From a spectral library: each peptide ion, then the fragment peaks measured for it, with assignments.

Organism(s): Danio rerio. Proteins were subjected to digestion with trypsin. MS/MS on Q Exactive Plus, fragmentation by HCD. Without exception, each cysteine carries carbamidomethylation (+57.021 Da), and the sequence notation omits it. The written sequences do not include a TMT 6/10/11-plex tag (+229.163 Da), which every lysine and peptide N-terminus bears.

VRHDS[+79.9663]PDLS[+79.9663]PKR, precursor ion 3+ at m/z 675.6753
110.071 3 imm(H)
112.087 2 imm(R-NH3)
173.149 2
175.118 7 y1
230.169 6 whole tag
248.180 6
315.217 13 y3 2+
329.237 1 b1
349.728 3 y4-H3PO4 2+
369.215 7 b4 2+
397.199 1
397.264 2
403.725 4 b5-H3PO4 2+
406.270 26 y5-H3PO4 2+
415.275 5
446.264 3
455.267 2
473.326 1
485.337 2 b2
509.765 3 b7-H3PO4 2+
512.309 10 y7-H3PO4 2+
518.770 2
521.312 1
521.814 1
536.348 1
546.819 5
555.825 2
561.299 3 y7 2+
566.308 1 b8-H3PO4 2+
569.398 1
569.982 2
570.315 2
570.649 3
575.982 1
576.317 8
582.323 2
582.656 2
583.301 2
585.251 2
589.339 2
590.345 3
595.692 1
595.807 3 y8-H3PO4 2+
596.351 4
598.674 2
599.339 1
600.817 1
601.024 3
602.344 1
602.975 2
604.349 8
604.680 22
608.975 3
609.824 1
610.019 8
610.275 1
610.354 100
610.948 1
616.022 3
616.357 27
622.690 2
623.003 2
626.324 3
627.356 1
628.366 2
629.005 1
629.426 1 y3
631.334 1
633.682 1
637.013 4
637.338 8
639.423 1
642.700 21
643.011 33 parent-H3PO4 3+
644.362 2
649.016 5
651.572 3
651.821 3
660.345 5
672.860 1
673.998 1
677.359 1
737.423 8 b4
806.445 7 b5-H3PO4
811.532 2 y5-H3PO4
827.958 2
836.466 4
837.467 4
845.483 1
849.958 1
850.461 2
850.967 2
851.969 4
885.458 2
938.530 1
1018.524 5 b7-H3PO4
1036.535 3
1092.630 1
1116.500 1 b7
1200.627 2
Match probability: 0.99

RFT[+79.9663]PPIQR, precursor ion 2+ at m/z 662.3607
112.086 4 imm(R-NH3)
115.086 1
157.107 2 y1-H2O
173.148 1
175.117 13 y1
230.170 3 whole tag
243.143 1
247.195 1
268.139 1
285.165 1 y2-H2O
286.149 1 y2-NH3
303.176 1 y2
308.195 2 PPI internal
344.249 5
386.271 9 b1
414.749 2
436.253 2 PPIQ internal
453.280 2
454.265 2
471.291 1
473.306 1
505.342 3 a2
513.313 2 y4
526.316 1 b7-H3PO4 2+
533.338 2 b2
535.321 4
536.313 1
550.334 5
570.347 1
574.352 1
582.848 1
583.354 4
591.363 1
591.860 2
592.360 19
593.341 4 y5-NH3
595.852 1
599.349 5
599.375 4
604.365 5
604.859 22
610.366 77 y5
612.871 5
613.371 100 parent-H3PO4 2+
614.867 3
616.376 78 b3-H3PO4
621.876 3
622.376 53
634.384 1
653.847 3 parent-NH3 2+
693.406 3 y6-H3PO4
703.386 1
714.353 1 b3
840.472 4 y7-H3PO4
858.484 1
913.580 1
941.503 1
942.510 1
943.516 2
944.516 2
1051.620 2 b7-H3PO4
1055.589 1
1069.638 3
1070.628 3
1081.598 1
1082.601 1
1086.661 4
1095.608 2
1096.604 2
1097.608 5
1098.611 6
1099.613 8
Match probability: 0.99

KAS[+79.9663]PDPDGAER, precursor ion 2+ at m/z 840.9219
104.395 1
110.071 4
112.087 1 imm(R-NH3)
175.118 7 y1
217.215 1
230.170 4 whole tag
248.180 6
391.192 2
414.207 1 y4-H2O
432.219 24 y4
512.208 1
519.274 1 b5 2+
530.219 1 y5-NH3
587.426 5 b1
607.266 1
626.286 8 y6-H2O
644.297 53 y6
658.462 2 b2
669.677 1
693.016 2
713.873 1
726.481 2
727.484 17 b3-H3PO4
734.849 2
737.704 1
738.041 1
743.854 12
752.857 2
760.382 1
770.916 2
775.403 2
777.933 2
781.409 2
782.925 5
786.872 1
787.374 2
791.371 2
791.431 13
791.626 4
791.930 100 parent-H3PO4 2+
792.844 4
796.127 2
800.435 2
800.935 17
807.388 1
807.721 3
808.060 3
816.367 2
823.339 1
831.914 3 parent-H2O 2+
856.376 9 y8
924.386 1
935.478 2
938.561 2
939.563 19 b5-H3PO4
956.570 1
957.574 11
996.435 1 y10-H3PO4
1036.533 1
1037.540 13 b5
1151.640 5 b7-H3PO4
1156.473 1
1169.653 2
1249.618 2 b7
1408.730 1 b10-H3PO4
1425.730 2
1427.733 2
1454.724 1
1455.726 2
Match probability: 0.99

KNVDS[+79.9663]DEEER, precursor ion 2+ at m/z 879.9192
175.118 5 y1
230.169 2 whole tag
304.160 5 y2
433.202 2 y3
544.234 1 y4-H2O
562.244 5 y4
587.426 2 b1
677.270 2 y5
746.292 4 y6-H3PO4
752.869 1
753.867 1
800.911 2
809.915 1
816.929 2
821.921 6
822.417 7
830.426 14
830.927 100 parent-H3PO4 2+
839.434 2
839.932 9
844.269 2 y6
915.562 5 b4
1099.610 3 b6-H3PO4
1117.623 1
1357.700 2 b8-H3PO4
1486.723 1
1503.728 2
1504.730 2
1505.736 2
1506.734 2
Match probability: 0.99

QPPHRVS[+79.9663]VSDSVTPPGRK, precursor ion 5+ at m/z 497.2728
110.071 3 imm(H)
140.143 21
159.112 5 VS-CO internal
171.112 3
187.107 2 VS internal
203.066 3 SD internal
230.170 18 whole tag
248.180 3
249.636 4
261.839 8 y5 3+
282.502 3 b5 3+
306.193 4
330.233 6 a1
331.201 3
335.214 3 y4-NH3 2+
338.532 33
343.728 20 y4 2+
356.548 2
358.228 32 b1
361.859 3
362.223 18
371.191 2 b7 3+
371.243 3
371.554 10
376.274 11 y1
383.249 3
383.741 16 y5-NH3 2+
391.234 4
391.753 5
392.254 100 y5 2+
394.562 9
400.564 5
408.235 2 PPGR internal
420.765 27
423.250 8 b5 2+
423.892 4
427.221 8
432.904 6
438.907 15
441.416 11
442.276 5
442.778 89 y6 2+
448.777 3
455.912 2
458.586 2
461.915 6
464.280 12
464.926 3
465.276 5
465.566 4
467.917 5
471.280 4
471.566 6 b10 3+
472.785 5 b6 2+
474.073 3
483.305 3 y7-H2O 2+
485.606 3
485.940 4
491.245 3
492.312 21 y7 2+
494.574 4
500.576 4 b11 3+
507.294 25 b7-H3PO4 2+
526.821 3 y8-H2O 2+
535.327 2
535.828 43 y8 2+
542.832 7
556.828 17 b8-H3PO4 2+
565.993 2
584.337 4 y9-H2O 2+
591.338 5
593.341 22 y9 2+
600.343 6 b9-H3PO4 2+
609.354 2
611.679 4
627.850 3 y10-H2O 2+
636.858 8 y10 2+
644.030 3
644.362 4
648.852 3
657.857 25 b10-H3PO4 2+
669.423 5 y4-NH3
686.393 3 y11 2+
687.375 2
692.368 19
701.373 18 b11-H3PO4 2+
706.845 6 b10 2+
736.912 3
737.408 3
741.354 10 b11-H2O 2+
741.846 4 b11-NH3 2+
741.903 3
742.688 6
750.361 4 b11 2+
750.917 3
766.473 2 y5-NH3
783.500 3 y5
790.890 4 b12-H2O 2+
854.813 17
957.485 2 y15-NH3 2+
Match probability: 0.98